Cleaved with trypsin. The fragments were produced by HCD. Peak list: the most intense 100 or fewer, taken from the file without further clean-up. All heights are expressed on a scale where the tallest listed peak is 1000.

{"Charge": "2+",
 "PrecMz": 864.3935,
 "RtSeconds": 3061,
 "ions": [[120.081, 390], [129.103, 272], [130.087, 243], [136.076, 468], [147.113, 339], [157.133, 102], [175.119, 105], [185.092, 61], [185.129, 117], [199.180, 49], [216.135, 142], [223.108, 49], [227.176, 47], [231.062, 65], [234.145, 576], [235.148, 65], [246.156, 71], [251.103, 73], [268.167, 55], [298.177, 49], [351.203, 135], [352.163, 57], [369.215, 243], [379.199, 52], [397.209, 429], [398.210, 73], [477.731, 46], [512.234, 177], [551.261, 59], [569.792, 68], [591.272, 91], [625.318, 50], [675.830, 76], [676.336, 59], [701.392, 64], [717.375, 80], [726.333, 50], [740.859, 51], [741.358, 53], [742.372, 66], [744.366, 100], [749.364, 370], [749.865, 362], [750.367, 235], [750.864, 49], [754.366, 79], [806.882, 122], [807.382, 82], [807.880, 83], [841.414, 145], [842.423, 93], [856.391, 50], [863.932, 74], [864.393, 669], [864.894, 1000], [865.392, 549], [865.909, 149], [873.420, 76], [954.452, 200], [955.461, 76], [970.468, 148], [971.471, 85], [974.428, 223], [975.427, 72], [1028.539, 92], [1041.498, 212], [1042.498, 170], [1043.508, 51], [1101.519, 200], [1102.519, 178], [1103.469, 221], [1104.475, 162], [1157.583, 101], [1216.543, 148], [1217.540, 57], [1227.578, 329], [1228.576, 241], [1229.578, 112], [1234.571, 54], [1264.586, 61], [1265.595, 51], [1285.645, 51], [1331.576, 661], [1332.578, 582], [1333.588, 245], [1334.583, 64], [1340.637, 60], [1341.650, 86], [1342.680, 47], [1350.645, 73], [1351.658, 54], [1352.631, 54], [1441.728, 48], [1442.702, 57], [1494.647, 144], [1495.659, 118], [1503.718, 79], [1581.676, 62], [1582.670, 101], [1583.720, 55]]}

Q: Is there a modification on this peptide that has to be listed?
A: No, there is none to report.

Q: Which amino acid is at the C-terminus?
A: Lysine, symbol K.

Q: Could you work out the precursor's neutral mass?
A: Multiplying (m/z − 1.00728) by 2 gives a neutral mass of 1726.772 Da.

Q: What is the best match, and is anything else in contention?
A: DDFPDRLDELDYSK (prob. 99%)

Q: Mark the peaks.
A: 120.081: imm. F, 129.103: y(1)-H2O, 130.087: y(1)-NH3, 136.076: imm. Y, 147.113: y(1), 216.135: y(2)-H2O, 223.108: int. YS-CO, 231.062: b(2), 234.145: y(2), 235.148: y(2) isotope, 251.103: int. YS, 379.199: y(3)-H2O, 397.209: y(3), 398.210: y(3) isotope, 512.234: y(4), 569.792: y(9)++, 625.318: y(5), 675.830: y(11)++, 676.336: y(11)++ isotope, 740.859: y(12)-NH3++, 741.358: y(12)-NH3++ isotope, 749.364: y(12)++, 749.865: y(12)++ isotope, 750.367: y(12)++ 2nd isotope, 750.864: y(12)++ 3rd isotope, 754.366: y(6), 806.882: y(13)++, 807.382: y(13)++ isotope, 807.880: y(13)++ 2nd isotope, 864.393: prec++, 864.894: prec++ isotope, 865.392: prec++ 2nd isotope, 974.428: b(8), 975.427: b(8) isotope, 1103.469: b(9), 1104.475: b(9) isotope, 1216.543: b(10), 1217.540: b(10) isotope, 1331.576: b(11), 1332.578: b(11) isotope, 1333.588: b(11) 2nd isotope, 1334.583: b(11) 3rd isotope, 1350.645: y(11), 1351.658: y(11) isotope, 1494.647: b(12), 1495.659: b(12) isotope, 1581.676: b(13), 1582.670: b(13) isotope